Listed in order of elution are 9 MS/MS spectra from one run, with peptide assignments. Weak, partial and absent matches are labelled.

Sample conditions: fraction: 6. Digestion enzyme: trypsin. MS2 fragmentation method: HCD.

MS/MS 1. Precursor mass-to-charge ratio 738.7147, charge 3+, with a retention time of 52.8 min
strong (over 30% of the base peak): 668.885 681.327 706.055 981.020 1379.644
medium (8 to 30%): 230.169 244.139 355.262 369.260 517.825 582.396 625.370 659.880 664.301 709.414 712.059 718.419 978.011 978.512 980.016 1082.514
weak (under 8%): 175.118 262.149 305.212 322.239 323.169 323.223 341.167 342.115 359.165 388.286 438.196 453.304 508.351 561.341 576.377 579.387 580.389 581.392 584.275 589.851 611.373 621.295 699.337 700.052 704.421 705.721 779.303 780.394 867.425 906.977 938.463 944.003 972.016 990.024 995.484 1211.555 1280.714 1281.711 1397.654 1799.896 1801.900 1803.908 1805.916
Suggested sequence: [TMTpro]-K[TMTpro]PAESGASVPPQDS[Phospho]R
Estimated confidence: 95%
Chemical formula: C79[13C]14H155N22[15N]4O33P
Precursor mass error: -5.2 ppm
Backbone bonds with an ion: 10 of 14
Peak assignments:
- y1, 175.118
- y2-H3PO4, 244.139
- whole tag, 305.212
- int(PPQ), 323.169
- y6-H3PO4++, 341.167
- y2, 342.115
- y3-H3PO4, 359.165
- b1++, 369.260
- int(PPQD), 438.196
- b3++, 453.304
- b4++, 517.825
- b5++, 561.341
- y5-H3PO4, 584.275
- b6++, 589.851
- b7++, 625.370
- b8-H2O++, 659.880
- b8++, 668.885
- y6-H3PO4, 681.327
- p-H3PO4+++, 706.055
- b9-H2O++, 709.414
- b9++, 718.419
- y6, 779.303
- y7-H3PO4, 780.394
- y8-H3PO4, 867.425
- y9-H3PO4, 938.463
- y10-H3PO4, 995.484
- y11-H3PO4, 1082.514
- y12-H3PO4, 1211.555
- y14-H3PO4, 1379.644

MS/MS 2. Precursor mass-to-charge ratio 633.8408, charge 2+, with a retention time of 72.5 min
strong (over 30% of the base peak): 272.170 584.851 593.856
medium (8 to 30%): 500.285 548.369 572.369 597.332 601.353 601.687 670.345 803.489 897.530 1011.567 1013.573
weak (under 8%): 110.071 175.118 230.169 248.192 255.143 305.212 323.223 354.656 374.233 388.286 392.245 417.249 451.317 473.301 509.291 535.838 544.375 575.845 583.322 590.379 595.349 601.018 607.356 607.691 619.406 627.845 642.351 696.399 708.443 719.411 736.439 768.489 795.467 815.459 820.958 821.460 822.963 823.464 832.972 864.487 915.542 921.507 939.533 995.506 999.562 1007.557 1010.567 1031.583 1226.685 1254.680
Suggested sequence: [TMTpro]-S[Phospho]VVPVEPR
Estimated confidence: 99%
Chemical formula: C47[13C]7H93N12[15N]2O18P
Precursor mass error: -2.8 ppm
Backbone bonds with an ion: 5 of 7
Peak assignments:
- y1, 175.118
- y2-NH3, 255.143
- y2, 272.170
- whole tag, 305.212
- b2-H3PO4, 473.301
- b3-H3PO4, 572.369
- p-H3PO4++, 584.851
- y5, 597.332
- a3, 642.351
- b3, 670.345
- y6, 696.399
- b5-H3PO4, 768.489
- y7, 795.467
- b6-H3PO4, 897.530
- b6, 995.506

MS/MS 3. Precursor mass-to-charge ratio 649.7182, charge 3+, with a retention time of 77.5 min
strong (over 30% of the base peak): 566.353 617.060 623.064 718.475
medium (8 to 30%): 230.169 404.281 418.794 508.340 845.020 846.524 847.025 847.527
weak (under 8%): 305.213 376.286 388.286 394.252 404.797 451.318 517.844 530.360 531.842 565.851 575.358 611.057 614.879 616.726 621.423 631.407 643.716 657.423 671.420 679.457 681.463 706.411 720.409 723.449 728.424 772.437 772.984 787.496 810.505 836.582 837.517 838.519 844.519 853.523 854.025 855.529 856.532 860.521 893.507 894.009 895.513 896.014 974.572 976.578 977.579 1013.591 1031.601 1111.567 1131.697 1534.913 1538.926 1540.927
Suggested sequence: [TMTpro]-VK[TMTpro]PES[Phospho]PIGK[TMTpro]
Estimated confidence: 99%
Chemical formula: C67[13C]21H151N14[15N]6O25P
Precursor mass error: -4.9 ppm
Backbone bonds with an ion: 7 of 8
Peak assignments:
- whole tag, 305.213
- a1, 376.286
- y5-H3PO4++, 394.252
- b1, 404.281
- b2++, 418.794
- y1, 451.318
- y2, 508.340
- int(K[TMTpro]P), 530.360
- b4++, 531.842
- b5-H3PO4++, 566.353
- b6-H3PO4++, 614.879
- p-H3PO4+++, 617.060
- y3, 621.423
- p-H2O+++, 643.716
- b7-H3PO4++, 671.420
- y4, 718.475
- b7++, 720.409
- y8-H3PO4++, 723.449
- y8++, 772.437
- y5-H3PO4, 787.496
- b2, 836.582
- y7-H3PO4, 1013.591
- y7, 1111.567
- b5-H3PO4, 1131.697

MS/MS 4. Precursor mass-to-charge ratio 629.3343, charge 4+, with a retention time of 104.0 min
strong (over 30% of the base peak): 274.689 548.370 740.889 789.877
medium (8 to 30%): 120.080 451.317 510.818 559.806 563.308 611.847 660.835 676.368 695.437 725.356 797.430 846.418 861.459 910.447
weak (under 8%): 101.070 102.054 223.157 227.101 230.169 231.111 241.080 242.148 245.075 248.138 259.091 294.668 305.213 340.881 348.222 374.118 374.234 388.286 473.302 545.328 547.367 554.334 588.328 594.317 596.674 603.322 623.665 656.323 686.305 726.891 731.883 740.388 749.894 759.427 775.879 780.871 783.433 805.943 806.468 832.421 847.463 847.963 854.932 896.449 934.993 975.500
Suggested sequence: [TMTpro]-S[Phospho]VDK[TMTpro]SDEELQFPK[TMTpro]
Estimated confidence: 99%
Chemical formula: C90[13C]21H180N19[15N]6O37P
Precursor mass error: -6.2 ppm
Backbone bonds with an ion: 10 of 12
Peak assignments:
- immonium Q, 101.070
- immonium E, 102.054
- immonium F, 120.080
- int(EE-H2O), 241.080
- int(LQ), 242.148
- int(DE), 245.075
- int(EE), 259.091
- y2++, 274.689
- whole tag, 305.213
- y3++, 348.222
- int(DEE), 374.118
- y1, 451.317
- b2-H3PO4, 473.302
- b4-H3PO4++, 510.818
- y2, 548.370
- b5-H3PO4++, 554.334
- b4++, 559.806
- b3-H3PO4, 588.328
- b5-H2O++, 594.317
- b5++, 603.322
- b6-H3PO4++, 611.847
- b6++, 660.835
- b7-H3PO4++, 676.368
- b3, 686.305
- y3, 695.437
- b7++, 725.356
- b8-H3PO4++, 740.889
- b8-H2O++, 780.871
- b8++, 789.877
- b9-H3PO4++, 797.430
- y4-NH3, 806.468
- b9++, 846.418
- b10-H3PO4++, 861.459
- b10++, 910.447
- b11-H3PO4++, 934.993

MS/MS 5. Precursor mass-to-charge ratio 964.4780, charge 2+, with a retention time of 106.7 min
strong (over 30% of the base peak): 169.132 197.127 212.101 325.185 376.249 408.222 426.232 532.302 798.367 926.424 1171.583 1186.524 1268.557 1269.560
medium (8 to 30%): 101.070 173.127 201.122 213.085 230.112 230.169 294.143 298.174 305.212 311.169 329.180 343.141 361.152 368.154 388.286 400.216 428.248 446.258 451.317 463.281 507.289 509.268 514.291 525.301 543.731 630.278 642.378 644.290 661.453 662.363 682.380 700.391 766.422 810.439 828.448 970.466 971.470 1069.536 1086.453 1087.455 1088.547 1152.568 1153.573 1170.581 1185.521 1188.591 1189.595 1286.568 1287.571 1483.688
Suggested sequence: [TMTpro]-ASS[Phospho]PAQC[Carbamidomethyl]VTPVQTVV
Estimated confidence: 99%
Chemical formula: C73[13C]7H136N19[15N]2O29PS
Precursor mass error: -1.7 ppm
Backbone bonds with an ion: 9 of 14
Peak assignments:
- immonium Q, 101.070
- int(VTP), 298.174
- whole tag, 305.212
- int(VQT-H2O), 311.169
- int(PVQ), 325.185
- int(VQT), 329.180
- int(C[Carbamidomethyl]VT-H2O), 343.141
- int(C[Carbamidomethyl]VT), 361.152
- b1, 376.249
- int(TPVQ), 426.232
- y4-H2O, 428.248
- y4, 446.258
- b2, 463.281
- int(PVQTV), 525.301
- b3-H3PO4, 532.302
- b3, 630.278
- y6, 642.378
- b5-H3PO4, 700.391
- b5, 798.367
- b6-H3PO4, 828.448
- b6, 926.424
- b7, 1086.453
- b7 iso1, 1087.455
- b8, 1185.521
- b8 iso1, 1186.524
- b9-H3PO4, 1188.591
- b9-H2O, 1268.557
- b9-H2O iso1, 1269.560
- b9, 1286.568
- b9 iso1, 1287.571

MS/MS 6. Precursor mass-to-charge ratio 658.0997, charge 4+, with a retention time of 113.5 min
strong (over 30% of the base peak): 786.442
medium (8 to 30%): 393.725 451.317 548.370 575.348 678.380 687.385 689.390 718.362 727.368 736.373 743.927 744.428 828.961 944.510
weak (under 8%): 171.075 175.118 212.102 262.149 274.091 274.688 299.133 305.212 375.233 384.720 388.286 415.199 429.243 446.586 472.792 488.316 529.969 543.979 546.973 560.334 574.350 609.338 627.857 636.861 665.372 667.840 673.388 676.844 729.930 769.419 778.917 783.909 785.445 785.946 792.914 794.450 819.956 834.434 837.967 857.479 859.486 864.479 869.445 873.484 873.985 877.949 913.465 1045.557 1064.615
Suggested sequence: [TMTpro]-S[Phospho]ISLTRPGSSTLTSAPNSILSR
Estimated confidence: 55%
Also possible: [TMTpro]-SIS[Phospho]LTRPGSSTLTSAPNSILSR (prob. 35%); [TMTpro]-SISLT[Phospho]RPGSSTLTSAPNSILSR (prob. 5%)
Peak assignments (top candidate):
- y1, 175.118
- int(PN), 212.102
- y2, 262.149
- int(PNS), 299.133
- whole tag, 305.212
- y3, 375.233
- y7-H2O++, 384.720
- y7++, 393.725
- y8++, 429.243
- b6-H3PO4++, 472.792
- y4, 488.316
- b3-H3PO4, 574.350
- y5, 575.348
- b10-H3PO4++, 636.861
- b10-H2O++, 676.844
- b11-H3PO4++, 687.385
- y6, 689.390
- b11-H2O++, 727.368
- b11++, 736.373
- b12-H3PO4++, 743.927
- b12-H3PO4++ iso1, 744.428
- y7-NH3, 769.419
- b12-H2O++, 783.909
- y7, 786.442
- b12++, 792.914
- b13-H3PO4++, 794.450
- b13-H2O++, 834.434
- b14-H3PO4++, 837.967
- y8, 857.479
- b15-H3PO4++, 873.484
- b15-H3PO4++ iso1, 873.985
- b14-H2O++, 877.949
- b15-H2O++, 913.465
- y9, 944.510
- y10, 1045.557

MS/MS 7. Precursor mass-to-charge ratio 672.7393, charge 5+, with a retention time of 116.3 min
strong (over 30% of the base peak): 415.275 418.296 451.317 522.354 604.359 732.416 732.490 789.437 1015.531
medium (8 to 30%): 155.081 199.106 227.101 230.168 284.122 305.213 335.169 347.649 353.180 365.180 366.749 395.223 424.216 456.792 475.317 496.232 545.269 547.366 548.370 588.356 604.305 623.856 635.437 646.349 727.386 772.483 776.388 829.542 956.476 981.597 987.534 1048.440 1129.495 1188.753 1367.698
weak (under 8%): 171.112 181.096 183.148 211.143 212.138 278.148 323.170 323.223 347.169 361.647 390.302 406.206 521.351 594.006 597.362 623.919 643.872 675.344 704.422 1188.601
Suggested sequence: [TMTpro]-LGEQGPEPGPTPPQTPT[Phospho]PPST[Phospho]PPLAK[TMTpro]
Estimated confidence: 45%
Also possible: [TMTpro]-LGEQGPEPGPTPPQT[Phospho]PTPPST[Phospho]PPLAK[TMTpro] (prob. 35%); [TMTpro]-LGEQGPEPGPT[Phospho]PPQTPTPPST[Phospho]PPLAK[TMTpro] (prob. 10%)
Peak assignments (top candidate):
- int(GP), 155.081
- int(PT-CO), 171.112
- int(PT-H2O), 181.096
- int(PL-CO), 183.148
- int(PT), 199.106
- int(PL), 211.143
- int(PE), 227.101
- int(GPE), 284.122
- whole tag, 305.213
- int(PPQ), 323.170
- int(PGPT), 353.180
- y4++, 366.749
- a1, 390.302
- y5++, 415.275
- b1, 418.296
- int(TPPQ), 424.216
- y1, 451.317
- y6-H3PO4++, 456.792
- b2, 475.317
- y2, 522.354
- y9-H3PO4++, 597.362
- b3, 604.359
- y3, 635.437
- y9++, 646.349
- a4, 704.422
- b4, 732.416
- y4, 732.490
- b5, 789.437
- y5, 829.542
- a7, 987.534
- b7, 1015.531
- y20-H3PO4++, 1188.601
- b11, 1367.698

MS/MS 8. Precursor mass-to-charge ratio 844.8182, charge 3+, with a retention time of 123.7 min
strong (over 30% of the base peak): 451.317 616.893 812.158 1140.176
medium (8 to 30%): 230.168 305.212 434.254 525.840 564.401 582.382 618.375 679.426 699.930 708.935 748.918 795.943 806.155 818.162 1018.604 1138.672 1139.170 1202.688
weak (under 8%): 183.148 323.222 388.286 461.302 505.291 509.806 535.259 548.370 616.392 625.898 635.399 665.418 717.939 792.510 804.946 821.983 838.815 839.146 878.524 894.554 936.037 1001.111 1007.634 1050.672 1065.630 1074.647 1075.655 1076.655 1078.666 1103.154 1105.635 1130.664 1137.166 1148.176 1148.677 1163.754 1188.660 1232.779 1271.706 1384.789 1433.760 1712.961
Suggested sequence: [TMTpro]-EALK[TMTpro]ISPS[Phospho]PELN[Deamidated]LK[TMTpro]
Estimated confidence: 90%
Chemical formula: C93[13C]21H194N19[15N]6O35P
Precursor mass error: -4.2 ppm
Backbone bonds with an ion: 11 of 13
Peak assignments:
- whole tag, 305.212
- b1, 434.254
- y1, 451.317
- b2, 505.291
- y6++, 509.806
- b4++, 525.840
- y2, 564.401
- b5++, 582.382
- b6-H2O++, 616.893
- b3, 618.375
- b6++, 625.898
- b7-H2O++, 665.418
- y3, 679.426
- b8-H3PO4++, 708.935
- b8-H2O++, 748.918
- y4, 792.510
- p-H3PO4+++, 812.158
- b10-H3PO4++, 821.983
- p-H2O+++, 838.815
- p-NH3+++, 839.146
- b11-H3PO4++, 878.524
- b12-H3PO4++, 936.037
- y13-H3PO4++, 1001.111
- y6, 1018.604
- b4, 1050.672
- b5, 1163.754
- b6-H2O, 1232.779
- y9-H3PO4, 1271.706
- y10-H3PO4, 1384.789

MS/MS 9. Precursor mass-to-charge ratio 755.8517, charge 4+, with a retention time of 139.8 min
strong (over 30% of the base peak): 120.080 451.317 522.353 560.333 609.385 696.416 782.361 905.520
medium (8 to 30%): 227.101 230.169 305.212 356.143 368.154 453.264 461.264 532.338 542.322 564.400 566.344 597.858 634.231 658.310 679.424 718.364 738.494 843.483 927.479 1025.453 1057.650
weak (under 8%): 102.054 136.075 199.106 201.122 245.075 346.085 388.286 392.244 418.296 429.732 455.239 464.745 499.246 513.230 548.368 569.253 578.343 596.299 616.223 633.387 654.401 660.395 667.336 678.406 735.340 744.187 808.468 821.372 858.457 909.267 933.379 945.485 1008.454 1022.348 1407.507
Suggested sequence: [TMTpro]-SS[Phospho]VPSGGSLFGDDEDDDLFSSAK[TMTpro]
Estimated confidence: 80%
Also possible: [TMTpro]-SSVPS[Phospho]GGSLFGDDEDDDLFSSAK[TMTpro] (prob. 10%)
Peak assignments (top candidate):
- immonium E, 102.054
- immonium F, 120.080
- int(SL), 201.122
- int(DE), 245.075
- whole tag, 305.212
- int(DDD), 346.085
- b1, 392.244
- y1, 451.317
- b2-H3PO4, 461.264
- int(PSGGSL), 499.246
- y2, 522.353
- b3-H3PO4, 560.333
- y3, 609.385
- b3, 658.310
- y4-H2O, 678.406
- y4, 696.416
- y5, 843.483
- b7-H3PO4, 858.457
- b8-H3PO4, 945.485
- b8-H2O, 1025.453